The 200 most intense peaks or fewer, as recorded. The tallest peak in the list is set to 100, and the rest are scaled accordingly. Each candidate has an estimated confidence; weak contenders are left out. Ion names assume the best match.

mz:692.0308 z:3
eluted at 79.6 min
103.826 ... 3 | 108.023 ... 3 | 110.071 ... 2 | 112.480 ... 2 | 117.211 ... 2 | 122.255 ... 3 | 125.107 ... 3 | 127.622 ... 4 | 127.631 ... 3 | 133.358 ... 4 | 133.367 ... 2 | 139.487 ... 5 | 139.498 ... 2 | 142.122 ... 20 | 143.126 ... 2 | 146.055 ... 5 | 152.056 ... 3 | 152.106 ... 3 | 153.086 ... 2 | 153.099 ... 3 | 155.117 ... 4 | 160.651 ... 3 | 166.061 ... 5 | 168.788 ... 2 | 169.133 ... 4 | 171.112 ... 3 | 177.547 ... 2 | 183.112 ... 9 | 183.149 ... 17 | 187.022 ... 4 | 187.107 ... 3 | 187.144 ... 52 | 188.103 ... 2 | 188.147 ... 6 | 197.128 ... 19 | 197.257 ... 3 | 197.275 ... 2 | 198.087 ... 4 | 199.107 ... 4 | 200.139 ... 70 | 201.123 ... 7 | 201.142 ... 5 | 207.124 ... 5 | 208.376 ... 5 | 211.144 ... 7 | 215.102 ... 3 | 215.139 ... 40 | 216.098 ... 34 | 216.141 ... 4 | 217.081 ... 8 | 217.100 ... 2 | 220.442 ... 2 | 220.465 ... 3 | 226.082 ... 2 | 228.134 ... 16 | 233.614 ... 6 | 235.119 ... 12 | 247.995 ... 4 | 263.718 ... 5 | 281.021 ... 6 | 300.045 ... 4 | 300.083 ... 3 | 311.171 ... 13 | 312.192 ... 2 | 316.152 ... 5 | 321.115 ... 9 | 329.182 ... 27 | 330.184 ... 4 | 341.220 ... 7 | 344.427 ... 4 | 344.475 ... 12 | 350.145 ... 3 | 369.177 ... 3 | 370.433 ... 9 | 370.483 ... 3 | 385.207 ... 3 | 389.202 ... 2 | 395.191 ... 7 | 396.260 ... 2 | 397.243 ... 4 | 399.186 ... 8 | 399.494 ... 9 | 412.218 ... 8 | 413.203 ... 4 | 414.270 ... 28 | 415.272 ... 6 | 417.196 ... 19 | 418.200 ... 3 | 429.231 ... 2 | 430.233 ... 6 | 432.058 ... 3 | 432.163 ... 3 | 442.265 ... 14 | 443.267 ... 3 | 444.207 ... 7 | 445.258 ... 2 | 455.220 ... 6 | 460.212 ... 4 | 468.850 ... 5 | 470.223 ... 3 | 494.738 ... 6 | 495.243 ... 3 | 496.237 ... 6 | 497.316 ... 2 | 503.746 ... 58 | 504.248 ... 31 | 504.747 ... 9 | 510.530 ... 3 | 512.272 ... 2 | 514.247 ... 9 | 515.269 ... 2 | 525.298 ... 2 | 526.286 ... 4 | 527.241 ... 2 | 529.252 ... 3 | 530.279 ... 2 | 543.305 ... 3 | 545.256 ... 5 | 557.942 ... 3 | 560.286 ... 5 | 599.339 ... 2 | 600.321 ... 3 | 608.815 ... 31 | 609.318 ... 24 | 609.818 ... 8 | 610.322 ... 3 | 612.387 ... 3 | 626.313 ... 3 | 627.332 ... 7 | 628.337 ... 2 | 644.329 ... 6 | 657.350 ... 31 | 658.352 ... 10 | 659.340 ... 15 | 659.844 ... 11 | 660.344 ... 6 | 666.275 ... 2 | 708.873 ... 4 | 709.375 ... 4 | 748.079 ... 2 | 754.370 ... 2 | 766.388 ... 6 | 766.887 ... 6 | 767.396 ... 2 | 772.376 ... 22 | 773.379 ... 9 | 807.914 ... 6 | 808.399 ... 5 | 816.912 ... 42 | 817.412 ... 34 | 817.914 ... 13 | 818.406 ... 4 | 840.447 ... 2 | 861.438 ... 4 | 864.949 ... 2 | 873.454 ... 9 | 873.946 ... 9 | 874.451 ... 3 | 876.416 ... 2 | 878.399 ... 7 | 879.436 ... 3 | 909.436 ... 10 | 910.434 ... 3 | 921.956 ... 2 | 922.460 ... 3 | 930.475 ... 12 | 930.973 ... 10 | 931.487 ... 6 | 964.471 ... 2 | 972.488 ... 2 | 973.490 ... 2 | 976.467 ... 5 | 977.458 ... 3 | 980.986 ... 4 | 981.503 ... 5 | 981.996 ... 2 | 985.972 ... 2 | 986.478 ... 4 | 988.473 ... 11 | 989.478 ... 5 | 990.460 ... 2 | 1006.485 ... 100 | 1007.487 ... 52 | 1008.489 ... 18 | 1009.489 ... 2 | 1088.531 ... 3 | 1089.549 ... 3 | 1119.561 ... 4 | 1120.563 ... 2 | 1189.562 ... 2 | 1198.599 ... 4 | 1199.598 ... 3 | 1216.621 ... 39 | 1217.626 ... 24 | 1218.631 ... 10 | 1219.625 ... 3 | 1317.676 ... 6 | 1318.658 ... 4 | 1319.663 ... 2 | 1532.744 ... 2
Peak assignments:
- imm(H), 110.071
- y3++, 171.112
- internal VT-H2O, 183.112
- internal PI-CO, 183.149
- internal DV-CO, 187.107
- a2, 187.144
- internal TN-CO, 188.103
- a2 M+1, 188.147
- b2-H2O, 197.128
- internal TN-H2O, 198.087
- internal TP, 199.107
- internal NI-CO, 200.139
- internal VT, 201.123
- internal NI-CO M+1, 201.142
- internal PH-CO, 207.124
- internal PI, 211.144
- internal DV, 215.102
- b2, 215.139
- internal TN, 216.098
- b2 M+1, 216.141
- internal TD, 217.081
- internal TN M+1, 217.100
- internal NI, 228.134
- internal PH, 235.119
- b3-H2O, 311.171
- internal TPI, 312.192
- internal TDV, 316.152
- b3, 329.182
- b3 M+1, 330.184
- y3, 341.220
- internal PHN[Deamidated], 350.145
- internal DVTP, 413.203
- a4, 414.270
- a4 M+1, 415.272
- internal TDVT, 417.196
- internal TDVT M+1, 418.200
- internal ITDV, 429.231
- internal N[Deamidated]GCR, 432.163
- b4, 442.265
- b4 M+1, 443.267
- internal NITD, 444.207
- internal PIPH, 445.258
- y8++, 455.220
- y4, 497.316
- y9++, 503.746
- y9++ M+1, 504.248
- y9++ M+2, 504.747
- b5-H2O, 525.298
- b5-NH3, 526.286
- y10++, 560.286
- y5, 600.321
- y11++, 608.815
- y11++ M+1, 609.318
- y11++ M+2, 609.818
- y11++ M+3, 610.322
- y6, 657.350
- y6 M+1, 658.352
- y12++, 659.340
- y12++ M+1, 659.844
- y12++ M+2, 660.344
- internal PHN[Deamidated]GCR, 666.275
- y13++, 708.873
- b13++, 709.375
- y14++, 766.388
- y14++ M+1, 766.887
- y7, 772.376
- y7 M+1, 773.379
- y15-H2O++, 807.914
- y15-NH3++, 808.399
- y15++, 816.912
- y15++ M+1, 817.412
- y15++ M+2, 817.914
- b8-H2O, 840.447
- y16-NH3++, 864.949
- y16++, 873.454
- y8, 909.436
- y8 M+1, 910.434
- y17-NH3++, 921.956
- y17-NH3++ M+1, 922.460
- y17++, 930.475
- y17++ M+1, 930.973
- y18-NH3++, 972.488
- y9, 1006.485
- y9 M+1, 1007.487
- y9 M+2, 1008.489
- y9 M+3, 1009.489
- y10, 1119.561
- y10 M+1, 1120.563
- y11, 1216.621
- y11 M+1, 1217.626
- y11 M+2, 1218.631
- y11 M+3, 1219.625
- y12, 1317.676
Ranked matches:
1) ITNITDVTPIPHN[Deamidated]GCRPPK	high
Modifications: deamidation on N13 | Theoretical neutral mass: 2073.0677 Da | Precursor mass error: +1.4 ppm | Cleavages seen: 15 of 18 | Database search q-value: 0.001 | From protein: Small ribosomal subunit protein uS11 (rpsK, P0A7S1) | Position in protein: 107-125 | Measured neutral mass: 2073.071 Da

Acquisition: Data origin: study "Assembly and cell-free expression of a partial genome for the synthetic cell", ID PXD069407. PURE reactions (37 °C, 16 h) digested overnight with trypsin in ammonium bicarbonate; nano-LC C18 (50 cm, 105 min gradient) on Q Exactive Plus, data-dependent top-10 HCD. Sample conditions: material: cell-free expression reaction (PURE system); time: 16 h at 37 °C; extract: tryptic digest. Protease for the digest: trypsin.